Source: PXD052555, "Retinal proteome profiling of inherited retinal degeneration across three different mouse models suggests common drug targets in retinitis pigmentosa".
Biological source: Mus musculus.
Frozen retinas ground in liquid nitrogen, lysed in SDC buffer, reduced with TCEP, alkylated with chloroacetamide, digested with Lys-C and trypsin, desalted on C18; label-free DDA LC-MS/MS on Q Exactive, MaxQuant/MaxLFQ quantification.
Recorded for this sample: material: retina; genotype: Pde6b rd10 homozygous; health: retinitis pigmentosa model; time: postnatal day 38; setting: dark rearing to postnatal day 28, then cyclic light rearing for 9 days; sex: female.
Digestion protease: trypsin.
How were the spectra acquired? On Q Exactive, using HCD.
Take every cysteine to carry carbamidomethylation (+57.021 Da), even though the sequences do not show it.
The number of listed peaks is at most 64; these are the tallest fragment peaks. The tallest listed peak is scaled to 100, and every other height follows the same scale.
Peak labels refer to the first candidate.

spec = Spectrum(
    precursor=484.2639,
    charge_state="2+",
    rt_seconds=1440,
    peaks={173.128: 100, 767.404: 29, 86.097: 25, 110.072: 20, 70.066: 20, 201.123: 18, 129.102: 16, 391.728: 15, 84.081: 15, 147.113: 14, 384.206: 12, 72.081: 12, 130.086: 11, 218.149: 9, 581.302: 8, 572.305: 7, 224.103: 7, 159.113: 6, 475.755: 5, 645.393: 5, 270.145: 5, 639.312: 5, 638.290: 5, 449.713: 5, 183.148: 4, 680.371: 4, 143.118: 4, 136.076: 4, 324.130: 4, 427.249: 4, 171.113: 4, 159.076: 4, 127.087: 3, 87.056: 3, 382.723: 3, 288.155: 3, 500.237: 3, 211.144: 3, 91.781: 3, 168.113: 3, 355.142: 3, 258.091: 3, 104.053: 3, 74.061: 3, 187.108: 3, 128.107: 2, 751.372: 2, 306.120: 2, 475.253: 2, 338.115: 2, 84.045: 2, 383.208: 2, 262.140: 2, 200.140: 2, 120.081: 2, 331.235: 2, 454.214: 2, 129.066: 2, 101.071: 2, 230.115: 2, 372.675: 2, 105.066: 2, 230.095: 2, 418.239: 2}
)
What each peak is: 147.113 (y1), 262.140 (y2), 418.239 (y3), 581.302 (y4), 680.371 (y5), 767.404 (y6), 384.206 (y6 2+), 201.123 (b2), 288.155 (b3), 129.102 (y1-H2O), 130.086 (y1-NH3), 270.145 (b3-H2O), 173.128 (a2), 475.755 (precursor-NH3 2+), 159.113 (internal-SV-CO), 187.108 (internal-SV), 72.081 (imm V), 84.081 (imm K-NH3), 86.097 (imm L/I), 136.076 (imm Y)
Sequences that fit:
1. SISVYRDK [0.99]
Modified residues: none; Elemental formula: C42H70N12O14; Calculated monoisotopic mass: 966.5134 Da; Mass error: -0.2 ppm; Cleavages seen: 6 of 7; Source protein: Thy-1 membrane glycoprotein (Thy1, P01831); Species: Mus musculus; Measured neutral mass: 966.513 Da; Residues the ladder does not order: S1-I2
Probably mixed in: DAHSNLLAK, charge 2, m/z 484.76; its peaks: 218.149 (y2), 324.130 (b3), 331.235 (y3), 638.290 (b6), 645.393 (y6), 751.372 (b7)